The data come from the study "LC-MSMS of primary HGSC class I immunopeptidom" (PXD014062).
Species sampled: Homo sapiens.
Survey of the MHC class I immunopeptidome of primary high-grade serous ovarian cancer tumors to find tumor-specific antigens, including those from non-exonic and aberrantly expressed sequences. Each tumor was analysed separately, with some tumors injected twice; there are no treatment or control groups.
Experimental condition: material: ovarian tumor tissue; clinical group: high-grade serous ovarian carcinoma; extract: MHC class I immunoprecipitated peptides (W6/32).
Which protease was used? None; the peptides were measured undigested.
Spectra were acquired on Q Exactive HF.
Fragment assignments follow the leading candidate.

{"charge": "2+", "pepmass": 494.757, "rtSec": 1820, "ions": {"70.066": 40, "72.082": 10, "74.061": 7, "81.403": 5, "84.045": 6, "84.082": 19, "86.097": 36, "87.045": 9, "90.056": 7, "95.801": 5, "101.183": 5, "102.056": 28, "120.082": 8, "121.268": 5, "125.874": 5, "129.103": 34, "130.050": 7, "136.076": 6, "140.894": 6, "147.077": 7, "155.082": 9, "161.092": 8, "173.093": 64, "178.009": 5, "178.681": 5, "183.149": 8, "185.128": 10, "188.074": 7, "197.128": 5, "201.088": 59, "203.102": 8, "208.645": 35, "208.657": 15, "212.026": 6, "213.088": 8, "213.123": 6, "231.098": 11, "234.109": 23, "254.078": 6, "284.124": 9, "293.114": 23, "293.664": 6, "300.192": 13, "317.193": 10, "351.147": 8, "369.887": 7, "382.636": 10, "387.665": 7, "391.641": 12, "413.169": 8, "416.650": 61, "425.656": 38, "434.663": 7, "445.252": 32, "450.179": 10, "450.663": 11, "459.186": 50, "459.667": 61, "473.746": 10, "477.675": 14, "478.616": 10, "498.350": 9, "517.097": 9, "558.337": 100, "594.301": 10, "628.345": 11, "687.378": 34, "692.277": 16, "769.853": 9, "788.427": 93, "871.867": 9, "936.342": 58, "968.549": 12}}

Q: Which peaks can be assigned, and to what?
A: {"74.06": "immonium T", "84.05": "immonium E-H2O", "86.10": "immonium L/I", "90.06": "y1+", "102.06": "immonium E", "161.09": "y2+", "173.09": "a2+", "201.09": "b2+", "284.12": "b3-H2O+", "317.19": "y3+", "413.17": "b4-H2O+", "445.25": "y4+", "558.34": "y5+", "687.38": "y6+", "788.43": "y7+"}

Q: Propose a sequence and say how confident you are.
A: AETELQRAA
Confidence in the match: confident

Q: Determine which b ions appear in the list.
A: b2.